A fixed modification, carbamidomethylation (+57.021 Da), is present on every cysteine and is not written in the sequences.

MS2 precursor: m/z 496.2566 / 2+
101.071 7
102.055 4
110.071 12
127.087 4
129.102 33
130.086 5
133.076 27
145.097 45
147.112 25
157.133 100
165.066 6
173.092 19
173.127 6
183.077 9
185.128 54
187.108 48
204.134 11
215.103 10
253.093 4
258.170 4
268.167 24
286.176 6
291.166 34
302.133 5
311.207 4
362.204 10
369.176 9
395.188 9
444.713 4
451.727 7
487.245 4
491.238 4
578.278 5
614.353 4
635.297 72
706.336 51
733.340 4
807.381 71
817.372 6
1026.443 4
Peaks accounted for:
147.112	y1
204.134	y2
291.166	y3
362.204	y4
578.278	y6
635.297	y7
706.336	y8
807.381	y9
185.128	b2
286.176	b3
129.102	y1-18
130.086	y1-17
187.108	y2-17
395.188	y9-18^2
451.727	y10-18^2
268.167	b3-18
157.133	a2
487.245	p-18^2
145.097	TA-28 internal
173.092	TA internal
102.055	imm. E
Peptide call: ALTAGSEASGK
Conf.: 0.90
Close rivals: none close
Mods: none; Elemental formula: C40H70N12O17; Calculated monoisotopic mass: 990.4982 Da; Matched intensity: 83%; Bond coverage: 8 of 10

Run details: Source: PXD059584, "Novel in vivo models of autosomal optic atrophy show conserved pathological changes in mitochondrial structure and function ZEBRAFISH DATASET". Organism: Danio rerio. The sample: material: larval heads. Proteolytic enzyme: trypsin. The mass spectrometer was Q Exactive. Fragment peaks have been charge-reduced to 1+ wherever their charge could be determined.